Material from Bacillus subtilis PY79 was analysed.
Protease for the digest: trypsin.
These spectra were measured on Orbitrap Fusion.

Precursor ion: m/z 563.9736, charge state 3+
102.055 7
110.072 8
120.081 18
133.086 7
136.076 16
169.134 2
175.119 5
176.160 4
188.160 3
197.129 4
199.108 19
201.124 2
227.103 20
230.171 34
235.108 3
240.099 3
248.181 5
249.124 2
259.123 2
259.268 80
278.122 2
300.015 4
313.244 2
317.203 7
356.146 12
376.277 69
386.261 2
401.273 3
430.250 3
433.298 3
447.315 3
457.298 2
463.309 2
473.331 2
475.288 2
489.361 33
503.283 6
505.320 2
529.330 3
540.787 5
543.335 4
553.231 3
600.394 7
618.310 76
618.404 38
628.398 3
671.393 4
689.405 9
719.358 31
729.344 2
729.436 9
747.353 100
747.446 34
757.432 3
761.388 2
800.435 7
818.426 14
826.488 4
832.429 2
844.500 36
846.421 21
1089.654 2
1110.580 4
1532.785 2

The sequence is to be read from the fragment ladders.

Precursor at m/z 563.9736 and 3+, hence neutral mass 1688.899 Da.

Reading from the C-terminal end, the y series starts at water plus a proton (19.018):
y1 376.277: +357.259 = K(+229.16)
y2 489.361: +113.084 = L/I
y3 618.404: +129.043 = E
y4 747.446: +129.042 = E
y5 844.500: +97.054 = P
MH+ minus the last y ion: 845.41 = an unassigned stretch

b fragments, read from the N-terminus, starting with one proton (1.007):
b1 317.203: +316.196 = S with the terminal +229.16
b2 503.283: +186.080 = W
b3 618.310: +115.027 = D
b4 747.353: +129.043 = E
b5 846.421: +99.068 = V

This spectrum was matched to [+229.1629]-SWDEVPEEIK[+229.1629], which has a computed mass of 1688.903 Da. Caveat: nothing in these steps tells L from I.

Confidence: 99%
Peak assignments:
* 102.055 = E immonium
* 169.134 = VP-CO internal
* 197.129 = VP internal
* 199.108 = PE-CO internal
* 227.103 = PE internal
* 230.171 = cleaved tag
* 317.203 = b1+
* 356.146 = PEE internal
* 376.277 = y1+
* 475.288 = a2+
* 489.361 = y2+
* 503.283 = b2+
* 600.394 = y3-H2O+
* 618.310 = b3+
* 618.404 = y3+
* 719.358 = a4+
* 729.344 = b4-H2O+
* 729.436 = y4-H2O+
* 747.353 = b4+
* 747.446 = y4+
* 818.426 = a5+
* 826.488 = y5-H2O+
* 844.500 = y5+
* 846.421 = b5+